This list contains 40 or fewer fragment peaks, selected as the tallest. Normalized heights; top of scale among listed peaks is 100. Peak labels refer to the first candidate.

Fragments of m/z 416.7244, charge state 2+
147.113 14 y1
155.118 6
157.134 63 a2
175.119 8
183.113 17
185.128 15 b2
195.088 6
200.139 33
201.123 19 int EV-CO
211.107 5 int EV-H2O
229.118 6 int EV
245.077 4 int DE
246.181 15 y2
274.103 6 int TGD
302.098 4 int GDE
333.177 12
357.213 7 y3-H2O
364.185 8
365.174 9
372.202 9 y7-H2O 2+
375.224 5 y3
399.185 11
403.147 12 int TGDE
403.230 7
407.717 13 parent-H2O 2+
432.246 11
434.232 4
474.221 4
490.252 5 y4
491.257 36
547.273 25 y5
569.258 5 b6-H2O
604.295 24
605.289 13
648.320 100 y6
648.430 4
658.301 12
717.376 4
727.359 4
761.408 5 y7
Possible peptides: {"ALTGDEVK": "99%"}
Modified residues: none
Monoisotopic mass: 831.4338 Da
Intensity explained: 59%
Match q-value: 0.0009
Stretches of unproven order: none

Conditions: The sample comes from Homo sapiens. Experimental condition: strain: HEK293T; material: cells (anti-FLAG pull-down from lysate); treatment: bait PAIP1-FLAG canonical (full-length). Cleaved with trypsin. Mass spectrometer: Q Exactive HF. Fragmentation method: HCD.